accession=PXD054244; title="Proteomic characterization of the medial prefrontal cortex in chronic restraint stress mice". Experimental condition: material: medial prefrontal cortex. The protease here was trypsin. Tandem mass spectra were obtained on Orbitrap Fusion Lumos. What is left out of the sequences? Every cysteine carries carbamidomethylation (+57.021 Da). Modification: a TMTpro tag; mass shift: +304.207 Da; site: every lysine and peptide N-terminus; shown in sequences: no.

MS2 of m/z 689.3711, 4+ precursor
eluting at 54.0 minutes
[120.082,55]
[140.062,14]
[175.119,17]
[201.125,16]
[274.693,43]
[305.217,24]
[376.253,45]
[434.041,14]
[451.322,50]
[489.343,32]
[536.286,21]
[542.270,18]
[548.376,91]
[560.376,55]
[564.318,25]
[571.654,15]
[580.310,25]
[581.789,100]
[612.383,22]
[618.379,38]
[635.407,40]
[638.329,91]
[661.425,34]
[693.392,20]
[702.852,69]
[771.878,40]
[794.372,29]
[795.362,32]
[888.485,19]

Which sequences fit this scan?
AHVFECNLESSVESIISPK
Posterior probability: 0.99
Other contenders: none

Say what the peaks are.
imm. F 120.082, int SI 201.125, y2^2+ 274.693, cleaved tag 305.217, b1 376.253, y1 451.322, y2 548.376, b7^2+ 581.789, b3 612.383, y3-NH3 618.379, y3 635.407, b8^2+ 638.329, b9^2+ 702.852, b5 888.485

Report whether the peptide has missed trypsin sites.
No missed cleavages.